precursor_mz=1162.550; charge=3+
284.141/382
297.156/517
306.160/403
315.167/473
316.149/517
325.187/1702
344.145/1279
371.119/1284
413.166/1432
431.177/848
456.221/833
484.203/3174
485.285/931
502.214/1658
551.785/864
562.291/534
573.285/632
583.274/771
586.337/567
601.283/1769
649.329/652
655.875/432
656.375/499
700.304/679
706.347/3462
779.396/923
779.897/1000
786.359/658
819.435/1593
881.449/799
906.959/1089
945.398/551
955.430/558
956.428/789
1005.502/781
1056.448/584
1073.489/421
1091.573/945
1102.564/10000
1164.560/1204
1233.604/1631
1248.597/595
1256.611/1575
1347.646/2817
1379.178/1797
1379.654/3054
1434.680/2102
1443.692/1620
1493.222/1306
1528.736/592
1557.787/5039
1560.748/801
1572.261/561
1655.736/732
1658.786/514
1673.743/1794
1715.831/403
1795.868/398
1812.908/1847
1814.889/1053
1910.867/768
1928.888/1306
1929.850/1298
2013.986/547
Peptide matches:
1. DDLSAVQGSTPYTHSNPGTPINMPWLGSTQTGR (99%)
Mods: none | Monoisotopic mass: 3484.6317 Da | Share of listed intensity explained: 71% | Protein: DmX-like protein 1 (Dmxl1, Q6PNC0) | Protein positions: 2688-2720 | Taxon: Mus musculus | Precursor neutral mass: 3484.628 Da
Annotated peaks: internal PW = 284.141; a3 = 316.149; internal PIN = 325.187; b3 = 344.145; b4-H2O = 413.166; b4 = 431.177; b5-H2O = 484.203; b5 = 502.214; y10++ = 551.785; y5 = 562.291; a6 = 573.285; b6-H2O = 583.274; b6 = 601.283; y6 = 649.329; internal PYTHSN = 700.304; y7 = 706.347; y14++ = 779.396; y14++ M+1 = 779.897; b8 = 786.359; y8 = 819.435; y17++ = 906.959; b10-H2O = 956.428; y9 = 1005.502; y10 = 1102.564; y11 = 1233.604; y23++ = 1256.611; y12 = 1347.646; y27-NH3++ = 1434.680; y13-NH3 = 1443.692; y14 = 1557.787; b16-H2O = 1655.736; b16 = 1673.743; y17-NH3 = 1795.868; y17 = 1812.908; b19-H2O = 1910.867; y19 = 2013.986

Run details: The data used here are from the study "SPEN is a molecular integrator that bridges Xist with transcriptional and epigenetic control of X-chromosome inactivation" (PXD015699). The sample under study is from Mus musculus. Sample details: material: nuclear extract; extract: GFP-trap immunoprecipitate. The proteins underwent trypsin digestion. MS instrument: Q Exactive HF-X | fragmentation: HCD.